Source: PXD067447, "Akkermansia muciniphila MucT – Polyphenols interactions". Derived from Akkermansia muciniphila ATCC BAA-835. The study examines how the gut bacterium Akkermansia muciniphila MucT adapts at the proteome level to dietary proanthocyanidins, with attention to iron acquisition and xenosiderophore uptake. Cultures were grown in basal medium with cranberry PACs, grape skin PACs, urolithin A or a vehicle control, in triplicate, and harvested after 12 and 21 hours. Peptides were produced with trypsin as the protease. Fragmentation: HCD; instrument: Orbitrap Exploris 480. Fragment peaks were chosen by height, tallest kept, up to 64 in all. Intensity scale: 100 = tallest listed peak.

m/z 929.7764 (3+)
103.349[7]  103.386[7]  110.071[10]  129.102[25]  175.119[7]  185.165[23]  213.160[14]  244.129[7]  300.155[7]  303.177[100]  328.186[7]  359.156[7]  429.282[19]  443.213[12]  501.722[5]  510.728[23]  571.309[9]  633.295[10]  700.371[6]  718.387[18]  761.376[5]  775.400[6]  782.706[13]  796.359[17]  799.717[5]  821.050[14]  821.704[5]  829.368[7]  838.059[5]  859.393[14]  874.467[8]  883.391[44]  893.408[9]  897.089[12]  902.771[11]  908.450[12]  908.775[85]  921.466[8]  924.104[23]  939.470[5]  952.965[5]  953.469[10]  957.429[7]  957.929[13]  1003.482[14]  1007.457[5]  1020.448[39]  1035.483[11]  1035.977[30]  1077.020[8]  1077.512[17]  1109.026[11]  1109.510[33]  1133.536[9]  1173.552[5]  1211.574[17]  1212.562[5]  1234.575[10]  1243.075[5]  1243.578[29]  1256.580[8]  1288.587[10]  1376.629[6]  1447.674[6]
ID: VLDDKFGVEKGM(ox)MSTIHSYTNDQR, low; else VLDDKFGVEKGMM(ox)STIHSYTNDQR, low
The fragments leave the site open.
Source protein: Glyceraldehyde-3-phosphate dehydrogenase (Amuc_1417, B2UKW7)
Fragment matches (top candidate): 110.07 -> immonium H, 175.12 -> y1, 185.17 -> a2, 213.16 -> b2, 244.13 -> internal DK, 303.18 -> y2, 328.19 -> b3, 359.16 -> internal DDK, 443.21 -> b4, 501.72 -> y8-H2O^2, 510.73 -> y8^2, 571.31 -> b5, 633.30 -> y5, 700.37 -> b6-H2O, 775.40 -> b7, 796.36 -> y6, 874.47 -> b8, 883.39 -> y7, 924.10 -> precursor-NH3^3, 952.97 -> b17^2, 953.47 -> b17^2 isotope, 957.43 -> y16^2, 957.93 -> y16^2 isotope, 1020.45 -> y8, 1133.54 -> y9, 1234.58 -> y10, 1243.08 -> b22^2
Another precursor seems to contribute: VAELADDGMESVDVPGKK, charge 2, m/z 930.46; its peaks: 300.16 -> b3, 429.28 -> y4, 1376.63 -> y13, 1447.67 -> y14